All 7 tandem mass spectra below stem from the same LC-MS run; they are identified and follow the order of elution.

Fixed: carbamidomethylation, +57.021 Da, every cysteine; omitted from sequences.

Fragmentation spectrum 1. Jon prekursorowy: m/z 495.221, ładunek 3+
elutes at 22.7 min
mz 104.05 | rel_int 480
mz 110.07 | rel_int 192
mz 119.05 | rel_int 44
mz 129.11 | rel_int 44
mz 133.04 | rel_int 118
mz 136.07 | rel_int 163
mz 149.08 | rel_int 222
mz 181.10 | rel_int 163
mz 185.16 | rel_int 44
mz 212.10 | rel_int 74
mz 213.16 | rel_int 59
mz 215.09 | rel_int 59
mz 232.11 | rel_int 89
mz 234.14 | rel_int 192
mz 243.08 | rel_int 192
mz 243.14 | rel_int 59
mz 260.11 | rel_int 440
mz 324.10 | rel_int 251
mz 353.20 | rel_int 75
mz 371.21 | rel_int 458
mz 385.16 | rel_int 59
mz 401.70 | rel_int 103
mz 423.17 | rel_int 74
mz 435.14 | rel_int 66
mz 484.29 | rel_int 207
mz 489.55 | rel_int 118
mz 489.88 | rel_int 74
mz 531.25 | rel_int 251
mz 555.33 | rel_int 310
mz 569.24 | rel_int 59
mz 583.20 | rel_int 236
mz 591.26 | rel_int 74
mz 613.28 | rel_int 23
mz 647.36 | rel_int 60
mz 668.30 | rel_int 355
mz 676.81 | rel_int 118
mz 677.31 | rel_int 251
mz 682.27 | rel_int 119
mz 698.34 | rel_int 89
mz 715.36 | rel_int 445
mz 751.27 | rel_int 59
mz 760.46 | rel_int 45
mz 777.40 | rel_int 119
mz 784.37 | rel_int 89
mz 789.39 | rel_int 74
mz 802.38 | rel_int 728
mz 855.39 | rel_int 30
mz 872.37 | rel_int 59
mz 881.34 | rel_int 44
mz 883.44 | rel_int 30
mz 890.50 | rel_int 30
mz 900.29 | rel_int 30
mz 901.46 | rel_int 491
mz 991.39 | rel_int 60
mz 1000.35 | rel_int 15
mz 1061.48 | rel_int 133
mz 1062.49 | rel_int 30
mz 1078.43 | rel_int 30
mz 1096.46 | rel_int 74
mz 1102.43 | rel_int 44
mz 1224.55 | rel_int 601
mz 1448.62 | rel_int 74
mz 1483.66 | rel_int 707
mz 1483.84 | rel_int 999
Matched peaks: 234.14 is y2 +SK, 371.21 is y3 +H, 484.29 is y4 +I, 555.33 is y5 +A, 715.36 is y6 +C, 802.38 is y7 +S, 401.70 is y7 2+, 901.46 is y8 +V, 1061.48 is y9 +C, 531.25 is y9 2+, 1224.55 is y10 +Y, 676.81 is y11 2+ +Q, 260.11 is b2 +MQ, 423.17 is b3 +Y, 583.20 is b4 +C, 682.27 is b5 +V, 1000.35 is b8 +SCA, 353.20 is y3-H2O, 698.34 is y6-NH3, 784.37 is y7-H2O, 883.44 is y8-H2O, 668.30 is y11-NH3 2+, 243.08 is b2-NH3, 232.11 is a2, 489.55 is precursor-NH3 3+, 1483.66 is precursor, 324.10 is YC internal, 104.05 is immonium M, 110.07 is immonium H, 133.04 is immonium C(cam), 136.07 is immonium Y
Proposed peptide: MQYCVSCAIHSK
Conf.: confident
Intensity explained: 71%

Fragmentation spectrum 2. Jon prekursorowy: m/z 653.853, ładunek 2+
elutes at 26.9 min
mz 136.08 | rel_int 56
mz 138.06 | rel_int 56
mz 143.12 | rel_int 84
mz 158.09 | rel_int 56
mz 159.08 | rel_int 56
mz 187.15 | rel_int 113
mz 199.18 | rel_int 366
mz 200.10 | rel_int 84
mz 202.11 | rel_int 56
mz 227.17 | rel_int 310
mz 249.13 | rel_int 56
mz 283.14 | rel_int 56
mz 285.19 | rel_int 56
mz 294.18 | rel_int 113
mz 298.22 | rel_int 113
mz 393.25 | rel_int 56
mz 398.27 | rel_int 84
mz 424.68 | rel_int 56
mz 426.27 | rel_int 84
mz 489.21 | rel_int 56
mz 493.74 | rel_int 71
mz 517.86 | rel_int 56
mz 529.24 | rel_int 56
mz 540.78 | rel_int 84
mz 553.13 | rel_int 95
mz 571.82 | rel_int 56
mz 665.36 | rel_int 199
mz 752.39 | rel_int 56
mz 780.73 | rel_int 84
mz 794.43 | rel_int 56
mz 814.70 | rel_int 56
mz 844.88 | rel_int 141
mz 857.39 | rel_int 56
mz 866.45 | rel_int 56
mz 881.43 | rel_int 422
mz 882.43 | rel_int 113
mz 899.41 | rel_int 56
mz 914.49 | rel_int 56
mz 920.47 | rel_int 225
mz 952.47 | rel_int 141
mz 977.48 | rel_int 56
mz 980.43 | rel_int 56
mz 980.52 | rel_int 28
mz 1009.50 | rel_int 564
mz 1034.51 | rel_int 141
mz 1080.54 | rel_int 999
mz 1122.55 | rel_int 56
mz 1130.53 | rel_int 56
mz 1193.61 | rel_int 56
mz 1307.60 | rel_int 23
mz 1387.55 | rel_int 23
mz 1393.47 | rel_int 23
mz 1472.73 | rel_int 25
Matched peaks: 294.18 is y2 +FK, 393.25 is y3 +V, 665.36 is y7, 881.43 is y9 +SE, 952.47 is y10 +A, 1009.50 is y11 +G, 1080.54 is y12 +A, 540.78 is y12 2+, 1193.61 is y13 +I, 227.17 is b2 +LI, 298.22 is b3 +A, 426.27 is b5 +GA, 199.18 is a2, 159.08 is AS internal
Proposed peptide: LIAGASEGGSAVFK
Conf.: confident
Intensity explained: 57% | Protein's organism: Actinidia chinensis

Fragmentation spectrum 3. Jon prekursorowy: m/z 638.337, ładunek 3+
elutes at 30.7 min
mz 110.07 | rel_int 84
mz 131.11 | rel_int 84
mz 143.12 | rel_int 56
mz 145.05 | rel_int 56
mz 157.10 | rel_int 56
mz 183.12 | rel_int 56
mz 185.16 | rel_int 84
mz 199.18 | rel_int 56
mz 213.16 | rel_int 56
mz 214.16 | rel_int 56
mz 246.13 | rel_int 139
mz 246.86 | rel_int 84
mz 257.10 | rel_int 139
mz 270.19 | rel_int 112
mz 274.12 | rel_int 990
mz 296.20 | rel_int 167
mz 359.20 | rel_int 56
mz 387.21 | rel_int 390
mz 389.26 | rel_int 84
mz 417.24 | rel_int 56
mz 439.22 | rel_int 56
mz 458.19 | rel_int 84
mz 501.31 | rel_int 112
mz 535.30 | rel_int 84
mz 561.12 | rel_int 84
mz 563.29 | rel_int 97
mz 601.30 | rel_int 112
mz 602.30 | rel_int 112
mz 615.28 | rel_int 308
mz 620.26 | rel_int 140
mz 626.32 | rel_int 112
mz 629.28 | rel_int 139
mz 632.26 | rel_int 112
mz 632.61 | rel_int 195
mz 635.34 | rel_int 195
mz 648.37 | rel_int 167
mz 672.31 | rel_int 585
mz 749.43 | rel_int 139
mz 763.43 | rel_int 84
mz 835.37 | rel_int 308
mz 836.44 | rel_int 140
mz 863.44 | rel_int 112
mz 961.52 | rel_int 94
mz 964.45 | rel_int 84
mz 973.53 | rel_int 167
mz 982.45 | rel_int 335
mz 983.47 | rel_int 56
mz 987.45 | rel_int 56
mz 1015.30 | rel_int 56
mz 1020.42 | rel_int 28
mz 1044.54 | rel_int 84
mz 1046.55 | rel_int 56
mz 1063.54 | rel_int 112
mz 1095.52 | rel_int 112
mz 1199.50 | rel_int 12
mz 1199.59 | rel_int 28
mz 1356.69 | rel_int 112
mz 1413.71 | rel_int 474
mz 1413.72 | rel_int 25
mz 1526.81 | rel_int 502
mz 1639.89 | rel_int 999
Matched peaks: 635.34 is y13 2+, 1356.69 is y14 +S, 1413.72 is y15 +G, 1526.81 is y16 +I, 1639.89 is y17 +I, 274.12 is b2 +LC, 387.21 is b3 +I, 246.13 is a2
Proposed peptide: LCIIGSGPAAHTAAIYAAR
Conf.: probable
Intensity explained: 34%

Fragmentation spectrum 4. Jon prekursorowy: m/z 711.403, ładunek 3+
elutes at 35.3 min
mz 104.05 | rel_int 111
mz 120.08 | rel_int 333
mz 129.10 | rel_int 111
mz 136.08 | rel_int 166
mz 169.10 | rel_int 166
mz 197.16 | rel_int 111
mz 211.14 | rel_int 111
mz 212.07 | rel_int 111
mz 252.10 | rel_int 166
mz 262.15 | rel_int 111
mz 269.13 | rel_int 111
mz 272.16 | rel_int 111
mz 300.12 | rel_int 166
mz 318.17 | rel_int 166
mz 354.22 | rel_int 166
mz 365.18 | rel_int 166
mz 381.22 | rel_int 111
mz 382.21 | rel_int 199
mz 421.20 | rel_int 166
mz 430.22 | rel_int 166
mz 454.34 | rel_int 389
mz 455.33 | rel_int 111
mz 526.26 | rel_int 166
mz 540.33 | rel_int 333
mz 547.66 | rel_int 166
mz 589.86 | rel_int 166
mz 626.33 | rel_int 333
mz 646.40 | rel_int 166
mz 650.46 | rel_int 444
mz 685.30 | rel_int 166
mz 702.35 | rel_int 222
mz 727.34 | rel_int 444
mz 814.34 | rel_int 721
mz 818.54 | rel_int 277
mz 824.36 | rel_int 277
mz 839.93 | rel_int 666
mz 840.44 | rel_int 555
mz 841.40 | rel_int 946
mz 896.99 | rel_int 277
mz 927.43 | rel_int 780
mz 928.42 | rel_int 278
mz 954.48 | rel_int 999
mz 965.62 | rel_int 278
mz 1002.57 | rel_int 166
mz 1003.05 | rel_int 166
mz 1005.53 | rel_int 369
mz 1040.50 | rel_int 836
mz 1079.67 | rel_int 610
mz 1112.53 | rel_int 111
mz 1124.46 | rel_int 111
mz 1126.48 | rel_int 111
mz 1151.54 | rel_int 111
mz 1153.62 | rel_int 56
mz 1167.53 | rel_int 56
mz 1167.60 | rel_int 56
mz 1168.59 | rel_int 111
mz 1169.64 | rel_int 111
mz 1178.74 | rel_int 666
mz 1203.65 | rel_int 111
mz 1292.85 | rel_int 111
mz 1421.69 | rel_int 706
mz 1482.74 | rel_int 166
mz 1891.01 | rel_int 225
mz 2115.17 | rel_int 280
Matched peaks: 318.17 is y3 +GNK, 727.34 is y8, 841.40 is y9 +N, 421.20 is y9 2+, 954.48 is y10 +I, 1167.60 is y12 +NV, 1482.74 is y15 +PAF, 839.93 is y17 2+ +PV, 1891.01 is y19 +VL, 1002.57 is y20 2+ +L, 454.34 is b4, 650.46 is b6 +PV, 818.54 is b8 +PA, 965.62 is b9 +F, 1079.67 is b10 +N, 540.33 is b10 2+, 1178.74 is b11 +V, 589.86 is b11 2+, 646.40 is b12 2+ +I, 129.10 is y1-H2O, 824.36 is y9-NH3, 169.10 is PA internal, 211.14 is LP internal, 626.33 is PVPAFN internal, 120.08 is immonium F
Proposed peptide: KLVLPVPAFNVINGGSHAGNK
Conf.: confident
Intensity explained: 50%

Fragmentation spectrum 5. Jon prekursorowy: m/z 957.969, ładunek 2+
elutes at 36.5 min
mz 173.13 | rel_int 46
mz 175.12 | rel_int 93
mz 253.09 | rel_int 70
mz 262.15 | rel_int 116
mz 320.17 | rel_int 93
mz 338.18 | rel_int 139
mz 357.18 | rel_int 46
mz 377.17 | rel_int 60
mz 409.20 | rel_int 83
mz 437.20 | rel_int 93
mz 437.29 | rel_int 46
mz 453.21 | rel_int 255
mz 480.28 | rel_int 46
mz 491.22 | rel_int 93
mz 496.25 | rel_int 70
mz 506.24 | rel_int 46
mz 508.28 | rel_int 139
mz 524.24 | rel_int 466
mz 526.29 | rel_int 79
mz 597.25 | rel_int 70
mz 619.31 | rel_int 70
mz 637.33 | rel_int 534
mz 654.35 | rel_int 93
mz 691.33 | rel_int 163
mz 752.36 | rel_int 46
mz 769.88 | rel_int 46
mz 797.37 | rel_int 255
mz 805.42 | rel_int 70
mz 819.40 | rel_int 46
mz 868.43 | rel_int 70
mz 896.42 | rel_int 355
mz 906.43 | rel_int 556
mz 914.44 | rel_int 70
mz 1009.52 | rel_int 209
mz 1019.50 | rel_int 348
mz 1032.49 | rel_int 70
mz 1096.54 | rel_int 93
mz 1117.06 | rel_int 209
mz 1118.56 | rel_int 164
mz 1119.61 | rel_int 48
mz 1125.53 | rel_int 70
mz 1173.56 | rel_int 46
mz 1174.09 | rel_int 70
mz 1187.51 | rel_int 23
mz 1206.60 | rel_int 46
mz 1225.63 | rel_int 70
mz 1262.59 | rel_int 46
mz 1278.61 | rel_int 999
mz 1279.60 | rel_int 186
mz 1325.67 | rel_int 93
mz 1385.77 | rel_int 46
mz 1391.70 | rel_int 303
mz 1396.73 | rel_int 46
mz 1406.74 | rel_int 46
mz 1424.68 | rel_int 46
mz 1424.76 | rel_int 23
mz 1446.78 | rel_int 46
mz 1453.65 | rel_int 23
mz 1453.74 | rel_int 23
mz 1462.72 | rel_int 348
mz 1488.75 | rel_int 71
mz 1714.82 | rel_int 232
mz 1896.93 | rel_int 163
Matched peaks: 175.12 is y1 +R, 262.15 is y2 +S, 377.17 is y3 +D, 491.22 is y4 +N, 691.33 is y6 +TV, 819.40 is y7 +Q, 906.43 is y8 +S, 1019.50 is y9 +L, 1118.56 is y10 +V, 1278.61 is y11 +C, 1391.70 is y12 +L, 1462.72 is y13 +A, 1714.82 is y15 +HD, 914.44 is y16 2+ +L, 338.18 is b3 +SLH, 453.21 is b4 +D, 524.24 is b5 +A, 637.33 is b6 +L, 797.37 is b7 +C, 896.42 is b8 +V, 1009.52 is b9 +L, 1096.54 is b10 +S, 1325.67 is b12 +QT, 1424.68 is b13 +V, 769.88 is b14 2+ +N, 320.17 is b3-H2O, 506.24 is b5-H2O, 619.31 is b6-H2O, 496.25 is b9-H2O 2+, 1206.60 is b11-H2O, 1406.74 is b13-H2O, 173.13 is a2, 868.43 is a8, 253.09 is HD internal
Proposed peptide: SLHDALCVLSQTVNDSR
Conf.: confident
Intensity explained: 76%

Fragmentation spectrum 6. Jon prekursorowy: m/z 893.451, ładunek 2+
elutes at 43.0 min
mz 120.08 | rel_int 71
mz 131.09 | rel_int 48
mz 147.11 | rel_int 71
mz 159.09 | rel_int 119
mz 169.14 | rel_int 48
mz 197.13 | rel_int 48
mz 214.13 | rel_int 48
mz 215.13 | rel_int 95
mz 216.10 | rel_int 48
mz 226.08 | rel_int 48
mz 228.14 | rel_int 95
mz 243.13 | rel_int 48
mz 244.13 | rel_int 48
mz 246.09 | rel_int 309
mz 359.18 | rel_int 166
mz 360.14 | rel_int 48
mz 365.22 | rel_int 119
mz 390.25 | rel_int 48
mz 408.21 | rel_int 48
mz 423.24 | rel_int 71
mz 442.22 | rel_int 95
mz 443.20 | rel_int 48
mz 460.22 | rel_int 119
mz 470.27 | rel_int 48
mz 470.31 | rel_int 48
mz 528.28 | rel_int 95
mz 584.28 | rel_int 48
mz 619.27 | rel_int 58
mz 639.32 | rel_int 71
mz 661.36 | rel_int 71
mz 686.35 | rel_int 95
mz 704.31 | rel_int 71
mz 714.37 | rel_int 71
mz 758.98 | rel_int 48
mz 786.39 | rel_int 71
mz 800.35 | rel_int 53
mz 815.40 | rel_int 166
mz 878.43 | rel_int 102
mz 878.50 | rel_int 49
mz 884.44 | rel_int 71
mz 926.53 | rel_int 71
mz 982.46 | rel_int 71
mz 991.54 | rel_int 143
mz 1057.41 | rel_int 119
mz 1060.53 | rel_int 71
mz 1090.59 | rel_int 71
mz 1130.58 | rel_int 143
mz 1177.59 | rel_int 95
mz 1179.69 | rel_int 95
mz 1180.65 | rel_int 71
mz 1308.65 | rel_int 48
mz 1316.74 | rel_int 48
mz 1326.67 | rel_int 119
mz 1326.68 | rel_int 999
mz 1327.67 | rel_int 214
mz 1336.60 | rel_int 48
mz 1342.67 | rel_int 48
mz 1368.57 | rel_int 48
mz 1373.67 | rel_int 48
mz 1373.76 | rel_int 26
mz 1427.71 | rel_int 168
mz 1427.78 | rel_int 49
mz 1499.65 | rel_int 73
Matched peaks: 147.11 is y1 +K, 365.22 is y3 +FA, 528.28 is y4 +Y, 686.35 is y6 +GT, 815.40 is y7 +E, 1326.68 is y12, 1427.71 is y13 +T, 714.37 is y13 2+, 246.09 is b2 +MN, 460.22 is b4 +LT, 1308.65 is y12-H2O, 442.22 is b4-H2O, 443.20 is b4-NH3, 639.32 is b6-NH3, 884.44 is precursor-H2O 2+, 120.08 is immonium F
Proposed peptide: MNLTPVALMEGTYFAK
Conf.: confident
Intensity explained: 43%

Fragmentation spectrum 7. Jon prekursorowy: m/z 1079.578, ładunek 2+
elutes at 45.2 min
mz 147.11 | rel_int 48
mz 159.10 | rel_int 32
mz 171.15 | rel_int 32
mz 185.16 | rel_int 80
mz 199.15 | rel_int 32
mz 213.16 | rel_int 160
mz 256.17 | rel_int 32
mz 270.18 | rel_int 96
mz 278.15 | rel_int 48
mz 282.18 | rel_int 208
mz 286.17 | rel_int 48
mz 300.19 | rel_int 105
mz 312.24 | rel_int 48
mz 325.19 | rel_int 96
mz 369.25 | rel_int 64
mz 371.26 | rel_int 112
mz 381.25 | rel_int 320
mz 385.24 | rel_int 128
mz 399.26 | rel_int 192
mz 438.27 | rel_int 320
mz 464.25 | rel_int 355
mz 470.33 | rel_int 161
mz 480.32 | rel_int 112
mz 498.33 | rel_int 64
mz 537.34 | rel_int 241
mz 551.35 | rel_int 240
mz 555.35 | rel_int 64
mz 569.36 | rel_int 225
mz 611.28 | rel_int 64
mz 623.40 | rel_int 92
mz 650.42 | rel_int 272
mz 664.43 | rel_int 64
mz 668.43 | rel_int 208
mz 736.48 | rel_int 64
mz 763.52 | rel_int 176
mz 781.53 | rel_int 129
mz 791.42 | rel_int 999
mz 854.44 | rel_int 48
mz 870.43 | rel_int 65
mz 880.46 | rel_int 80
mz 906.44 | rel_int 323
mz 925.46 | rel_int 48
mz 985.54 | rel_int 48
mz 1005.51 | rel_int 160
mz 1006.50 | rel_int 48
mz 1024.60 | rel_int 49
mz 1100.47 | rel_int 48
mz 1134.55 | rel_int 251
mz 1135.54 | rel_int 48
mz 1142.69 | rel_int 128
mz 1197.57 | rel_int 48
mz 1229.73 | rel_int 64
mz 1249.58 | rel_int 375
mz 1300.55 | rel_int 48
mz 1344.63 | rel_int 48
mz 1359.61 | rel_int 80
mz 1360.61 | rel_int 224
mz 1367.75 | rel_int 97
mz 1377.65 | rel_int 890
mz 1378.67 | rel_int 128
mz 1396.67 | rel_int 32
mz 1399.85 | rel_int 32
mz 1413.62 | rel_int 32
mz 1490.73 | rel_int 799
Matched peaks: 147.11 is y1 +K, 278.15 is y2 +M, 464.25 is y4 +SV, 791.42 is y7 +PMV, 906.44 is y8 +D, 1005.51 is y9 +V, 1134.55 is y10 +E, 1249.58 is y11 +D, 1377.65 is y12 +Q, 1490.73 is y13 +L, 880.46 is y16 2+ +VGL, 213.16 is b2 +VL, 300.19 is b3 +S, 399.26 is b4 +V, 498.33 is b5 +V, 555.35 is b6 +G, 668.43 is b7 +L, 781.53 is b8 +L, 1024.60 is b10 +QD, 1367.75 is b13 +EVD, 1359.61 is y12-H2O, 1360.61 is y12-NH3, 282.18 is b3-H2O, 381.25 is b4-H2O, 480.32 is b5-H2O, 537.34 is b6-H2O, 650.42 is b7-H2O, 763.52 is b8-H2O, 199.15 is VV internal
Proposed peptide: VLSVVGLLQDEVDPMVSVMK
Conf.: confident
Intensity explained: 71%

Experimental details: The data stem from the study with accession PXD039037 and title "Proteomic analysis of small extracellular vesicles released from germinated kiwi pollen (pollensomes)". Sampled organism(s): Actinidia chinensis. Extracellular vesicles (pollensomes) were isolated from the medium of kiwi pollen germinated in vitro and profiled by proteomics. The aim was to characterise the vesicle proteome and its markers such as ALIX homolog. The protease used was trypsin. Instrument used: TripleTOF 6600.